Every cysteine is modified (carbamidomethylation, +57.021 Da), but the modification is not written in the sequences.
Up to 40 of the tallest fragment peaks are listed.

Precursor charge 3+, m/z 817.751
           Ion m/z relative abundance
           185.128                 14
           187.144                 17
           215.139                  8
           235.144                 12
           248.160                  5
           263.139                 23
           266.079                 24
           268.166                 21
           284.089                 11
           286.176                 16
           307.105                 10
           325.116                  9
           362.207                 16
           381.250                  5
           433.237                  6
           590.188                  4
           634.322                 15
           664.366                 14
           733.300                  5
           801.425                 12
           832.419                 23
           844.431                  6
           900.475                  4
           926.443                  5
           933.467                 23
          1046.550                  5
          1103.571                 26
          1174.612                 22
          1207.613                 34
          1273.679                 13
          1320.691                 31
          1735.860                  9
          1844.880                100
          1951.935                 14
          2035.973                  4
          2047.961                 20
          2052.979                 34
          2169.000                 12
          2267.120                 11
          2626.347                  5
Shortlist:
  AITITTDSDNVIGSYVHGPYVTK (confident)
Elemental formula: C109H171N27O37
Theoretical neutral mass: 2450.2329 Da
Species: Nematostella vectensis
Measured neutral mass: 2450.231 Da
Order not shown by the fragments: A1-I2, T6-D7, S8-V11, G13-V16, G18-V21, T22-K23
Fragment ions:
- b2, 185.128
- internal-IT-CO, 187.144
- internal-IT, 215.139
- internal-YV-CO, 235.144
- y2, 248.160
- internal-YV, 263.139
- b3-H2O, 268.166
- b3, 286.176
- b4-H2O, 381.250
- y6, 664.366
- y7, 801.425
- y11, 1207.613
- y12, 1320.691
- y16, 1735.860
- y18, 1951.935
- y19-NH3, 2035.973
- y19, 2052.979
- y21, 2267.120

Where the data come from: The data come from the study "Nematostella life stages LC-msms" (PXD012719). Organism: Nematostella vectensis. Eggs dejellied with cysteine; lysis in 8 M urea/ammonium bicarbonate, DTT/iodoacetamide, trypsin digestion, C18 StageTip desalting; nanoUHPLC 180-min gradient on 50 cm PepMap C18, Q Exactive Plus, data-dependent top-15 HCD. Digested with trypsin. Fragments with a clear isotope pattern were recalculated as singly charged ions.